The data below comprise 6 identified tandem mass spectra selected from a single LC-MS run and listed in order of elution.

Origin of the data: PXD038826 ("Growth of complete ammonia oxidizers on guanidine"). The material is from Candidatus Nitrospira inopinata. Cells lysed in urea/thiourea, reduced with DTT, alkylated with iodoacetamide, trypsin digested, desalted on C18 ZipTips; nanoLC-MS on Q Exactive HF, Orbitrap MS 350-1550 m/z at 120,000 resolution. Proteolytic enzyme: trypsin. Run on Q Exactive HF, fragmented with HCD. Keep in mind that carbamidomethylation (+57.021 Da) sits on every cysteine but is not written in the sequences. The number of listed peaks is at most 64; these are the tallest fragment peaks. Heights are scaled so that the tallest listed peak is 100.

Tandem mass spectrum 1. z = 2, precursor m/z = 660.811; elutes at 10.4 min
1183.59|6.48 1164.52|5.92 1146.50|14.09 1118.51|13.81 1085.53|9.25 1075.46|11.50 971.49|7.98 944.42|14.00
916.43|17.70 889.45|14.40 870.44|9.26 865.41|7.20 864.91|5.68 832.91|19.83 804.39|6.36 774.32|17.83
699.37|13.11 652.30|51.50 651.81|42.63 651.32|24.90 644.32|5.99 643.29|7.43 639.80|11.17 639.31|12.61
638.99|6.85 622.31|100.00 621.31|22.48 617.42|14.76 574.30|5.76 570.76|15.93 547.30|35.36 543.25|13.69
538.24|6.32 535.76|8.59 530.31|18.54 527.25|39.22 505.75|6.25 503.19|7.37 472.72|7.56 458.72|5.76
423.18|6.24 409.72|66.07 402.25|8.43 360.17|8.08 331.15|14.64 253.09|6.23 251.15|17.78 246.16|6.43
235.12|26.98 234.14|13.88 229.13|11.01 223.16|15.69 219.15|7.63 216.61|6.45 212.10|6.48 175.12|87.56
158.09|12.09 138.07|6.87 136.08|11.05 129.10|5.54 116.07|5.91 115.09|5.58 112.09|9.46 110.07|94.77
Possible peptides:
- YSHDRDAVMAR (confidence 99%)
Labelled peaks:
175.12	y1+ +R
246.16	y2+ +A
547.30	y5+ +AVM
409.72	y7++ +RD
535.76	y9++ +HD
503.19	b4+
774.32	b6+ +RD
423.18	b7++ +A
944.42	b8+ +V
472.72	b8++
1075.46	b9+ +M
538.24	b9++
1146.50	b10+ +A
158.09	y1-NH3+
229.13	y2-NH3+
644.32	y6-H2O+
916.43	y8-NH3+
458.72	y8-NH3++
527.25	y9-NH3++
570.76	y10-NH3++
360.17	a3+
1118.51	a10+
651.81	precursor-H2O++
652.30	precursor-NH3++
253.09	int HD
110.07	imm. H
112.09	imm. R-NH3
136.08	imm. Y

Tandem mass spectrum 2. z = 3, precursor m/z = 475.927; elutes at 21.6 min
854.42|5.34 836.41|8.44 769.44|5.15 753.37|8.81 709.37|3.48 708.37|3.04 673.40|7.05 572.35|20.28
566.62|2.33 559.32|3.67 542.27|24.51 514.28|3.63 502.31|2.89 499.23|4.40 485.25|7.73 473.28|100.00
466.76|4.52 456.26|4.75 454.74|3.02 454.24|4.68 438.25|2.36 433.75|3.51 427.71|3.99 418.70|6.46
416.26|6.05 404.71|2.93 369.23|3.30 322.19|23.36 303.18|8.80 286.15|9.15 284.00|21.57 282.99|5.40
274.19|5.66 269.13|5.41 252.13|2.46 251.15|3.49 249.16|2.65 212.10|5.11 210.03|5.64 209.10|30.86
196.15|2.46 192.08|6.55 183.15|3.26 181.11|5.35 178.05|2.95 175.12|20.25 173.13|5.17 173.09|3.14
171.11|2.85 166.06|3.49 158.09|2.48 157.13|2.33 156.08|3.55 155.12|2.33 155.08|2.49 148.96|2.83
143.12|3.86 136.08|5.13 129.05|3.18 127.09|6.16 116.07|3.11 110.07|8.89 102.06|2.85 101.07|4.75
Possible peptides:
- AHLYGPNTVGLQR (confidence 99%)
Labelled peaks:
175.12	y1+ +R
303.18	y2+ +Q
416.26	y3+ +L
473.28	y4+ +G
572.35	y5+ +V
673.40	y6+ +T
209.10	b2+ +AH
322.19	b3+ +L
485.25	b4+ +Y
542.27	b5+ +G
753.37	b7+ +PN
854.42	b8+ +T
427.71	b8++
158.09	y1-NH3+
286.15	y2-NH3+
456.26	y4-NH3+
769.44	y7-H2O+
433.75	y8-H2O++
836.41	b8-H2O+
418.70	b8-H2O++
181.11	a2+
514.28	a5+
127.09	int GP-CO
143.12	int GL-CO
155.08	int GP
171.11	int GL
212.10	int PN
251.15	int HL
269.13	int GPN
101.07	imm. Q
110.07	imm. H
136.08	imm. Y

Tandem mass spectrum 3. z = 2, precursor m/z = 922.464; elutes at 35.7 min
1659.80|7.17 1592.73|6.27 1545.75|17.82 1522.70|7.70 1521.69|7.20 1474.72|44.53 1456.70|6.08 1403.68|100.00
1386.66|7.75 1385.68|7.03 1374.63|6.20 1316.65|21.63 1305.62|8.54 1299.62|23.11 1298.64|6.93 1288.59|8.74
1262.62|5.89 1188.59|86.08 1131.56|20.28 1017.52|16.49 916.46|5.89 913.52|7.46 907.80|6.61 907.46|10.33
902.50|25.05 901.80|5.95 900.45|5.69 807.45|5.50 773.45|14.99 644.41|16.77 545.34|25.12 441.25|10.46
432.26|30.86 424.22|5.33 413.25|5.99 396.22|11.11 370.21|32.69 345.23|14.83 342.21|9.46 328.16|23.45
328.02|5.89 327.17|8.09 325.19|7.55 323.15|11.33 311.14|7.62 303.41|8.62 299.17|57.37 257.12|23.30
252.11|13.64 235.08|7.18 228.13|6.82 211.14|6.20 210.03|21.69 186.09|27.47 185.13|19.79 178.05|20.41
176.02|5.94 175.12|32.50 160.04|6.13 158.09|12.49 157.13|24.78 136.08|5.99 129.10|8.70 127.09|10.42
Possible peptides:
- AINAASQGNDEEVLSGLR (confidence 99%)
Labelled peaks:
175.12	y1+ +R
345.23	y3+ +GL
432.26	y4+ +S
545.34	y5+ +L
644.41	y6+ +V
773.45	y7+ +E
902.50	y8+ +E
1017.52	y9+ +D
1131.56	y10+ +N
1188.59	y11+ +G
1316.65	y12+ +Q
1403.68	y13+ +S
1474.72	y14+ +A
1545.75	y15+ +A
1659.80	y16+ +N
185.13	b2+ +AI
299.17	b3+ +N
370.21	b4+ +A
441.25	b5+ +A
158.09	y1-NH3+
1298.64	y12-H2O+
1299.62	y12-NH3+
1385.68	y13-H2O+
1386.66	y13-NH3+
1456.70	y14-H2O+
424.22	b5-NH3+
157.13	a2+
342.21	a4+
413.25	a5+
186.09	int NA
228.13	int IN
257.12	int NAA

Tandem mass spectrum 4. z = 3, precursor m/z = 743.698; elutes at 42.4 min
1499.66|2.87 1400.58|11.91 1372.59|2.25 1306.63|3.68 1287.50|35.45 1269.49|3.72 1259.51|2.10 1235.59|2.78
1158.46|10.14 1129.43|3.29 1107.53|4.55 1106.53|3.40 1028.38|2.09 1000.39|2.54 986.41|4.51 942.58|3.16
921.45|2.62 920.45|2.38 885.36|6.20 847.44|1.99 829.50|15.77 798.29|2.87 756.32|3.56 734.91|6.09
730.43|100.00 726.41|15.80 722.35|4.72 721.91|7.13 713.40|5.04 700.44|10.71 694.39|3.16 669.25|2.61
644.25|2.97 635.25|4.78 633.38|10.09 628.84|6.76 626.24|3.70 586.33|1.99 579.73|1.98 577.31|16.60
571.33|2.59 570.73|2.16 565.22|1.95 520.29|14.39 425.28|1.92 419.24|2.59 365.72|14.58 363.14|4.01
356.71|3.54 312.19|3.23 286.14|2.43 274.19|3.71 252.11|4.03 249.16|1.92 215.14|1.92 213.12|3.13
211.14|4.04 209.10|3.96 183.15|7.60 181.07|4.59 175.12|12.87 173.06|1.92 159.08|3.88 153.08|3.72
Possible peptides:
- SATTEEHETGDEIVPLTLMR (confidence 99%)
Labelled peaks:
175.12	y1+ +R
419.24	y3+ +LM
520.29	y4+ +T
633.38	y5+ +L
730.43	y6+ +P
365.72	y6++
829.50	y7+ +V
942.58	y8+ +I
159.08	b2+ +SA
756.32	b7+
885.36	b8+ +E
986.41	b9+ +T
1158.46	b11+ +GD
579.73	b11++
1287.50	b12+ +E
644.25	b12++
1400.58	b13+ +I
1499.66	b14+ +V
713.40	y6-NH3+
356.71	y6-H2O++
570.73	b11-H2O++
1269.49	b12-H2O+
635.25	b12-H2O++
1259.51	a12+
1372.59	a13+
173.06	int GD
183.15	int PL-CO
211.14	int PL
215.14	int LT
312.19	int PLT
425.28	int PLTL

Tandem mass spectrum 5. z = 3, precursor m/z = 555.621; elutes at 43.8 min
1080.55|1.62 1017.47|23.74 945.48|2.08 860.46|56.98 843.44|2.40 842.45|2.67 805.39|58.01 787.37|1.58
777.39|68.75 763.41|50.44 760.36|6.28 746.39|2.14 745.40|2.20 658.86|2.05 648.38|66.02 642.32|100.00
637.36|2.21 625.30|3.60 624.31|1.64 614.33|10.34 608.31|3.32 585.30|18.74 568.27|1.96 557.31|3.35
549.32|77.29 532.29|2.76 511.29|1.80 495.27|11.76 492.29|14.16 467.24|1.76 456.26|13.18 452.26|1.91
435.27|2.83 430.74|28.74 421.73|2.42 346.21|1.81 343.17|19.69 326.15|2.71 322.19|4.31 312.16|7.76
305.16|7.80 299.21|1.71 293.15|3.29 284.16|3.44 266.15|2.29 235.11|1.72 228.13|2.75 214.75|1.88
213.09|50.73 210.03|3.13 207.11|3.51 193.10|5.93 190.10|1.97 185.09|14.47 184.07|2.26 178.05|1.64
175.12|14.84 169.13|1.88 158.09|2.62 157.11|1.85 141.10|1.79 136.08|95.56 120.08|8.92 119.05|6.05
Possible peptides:
- RADIEGYPDVGGLFR (confidence 99%)
Labelled peaks:
175.12	y1+ +R
322.19	y2+ +F
435.27	y3+ +L
492.29	y4+ +G
549.32	y5+ +G
648.38	y6+ +V
763.41	y7+ +D
860.46	y8+ +P
430.74	y8++
1080.55	y10+ +GY
343.17	b3+ +RAD
456.26	b4+ +I
585.30	b5+ +E
293.15	b5++
642.32	b6+ +G
805.39	b7+ +Y
1017.47	b9+ +PD
157.11	y1-H2O+
158.09	y1-NH3+
305.16	y2-NH3+
532.29	y5-NH3+
745.40	y7-H2O+
746.39	y7-NH3+
842.45	y8-H2O+
843.44	y8-NH3+
421.73	y8-H2O++
326.15	b3-NH3+
568.27	b5-NH3+
624.31	b6-H2O+
625.30	b6-NH3+
787.37	b7-H2O+
557.31	a5+
614.33	a6+
777.39	a7+
185.09	int PD-CO
213.09	int PD
228.13	int GGL
312.16	int PDV
120.08	imm. F
136.08	imm. Y

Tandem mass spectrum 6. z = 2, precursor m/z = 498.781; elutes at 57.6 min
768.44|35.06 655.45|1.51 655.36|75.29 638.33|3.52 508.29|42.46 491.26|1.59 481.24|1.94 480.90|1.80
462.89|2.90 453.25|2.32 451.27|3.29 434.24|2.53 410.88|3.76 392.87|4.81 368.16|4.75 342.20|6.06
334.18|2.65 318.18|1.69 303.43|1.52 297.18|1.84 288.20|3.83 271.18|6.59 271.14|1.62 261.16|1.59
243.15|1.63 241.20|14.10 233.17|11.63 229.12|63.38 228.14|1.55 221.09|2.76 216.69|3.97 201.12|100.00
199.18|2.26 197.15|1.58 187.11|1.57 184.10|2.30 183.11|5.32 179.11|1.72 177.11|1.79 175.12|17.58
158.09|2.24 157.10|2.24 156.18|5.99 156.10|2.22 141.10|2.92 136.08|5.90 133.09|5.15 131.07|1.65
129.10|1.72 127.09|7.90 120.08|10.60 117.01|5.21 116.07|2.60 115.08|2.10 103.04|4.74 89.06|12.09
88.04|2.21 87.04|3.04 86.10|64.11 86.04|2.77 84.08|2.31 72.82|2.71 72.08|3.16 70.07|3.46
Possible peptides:
- DLLFGYLR (confidence 99%)
Labelled peaks:
175.12	y1+ +R
288.20	y2+ +L
451.27	y3+ +Y
508.29	y4+ +G
655.36	y5+ +F
768.44	y6+ +L
229.12	b2+ +DL
342.20	b3+ +L
158.09	y1-NH3+
271.18	y2-NH3+
434.24	y3-NH3+
491.26	y4-NH3+
638.33	y5-NH3+
88.04	a1+
201.12	a2+
221.09	int GY
233.17	int LF-CO
261.16	int LF
318.18	int LFG
334.18	int GYL
368.16	int FGY
481.24	int LFGY
86.10	imm. L/I
120.08	imm. F
136.08	imm. Y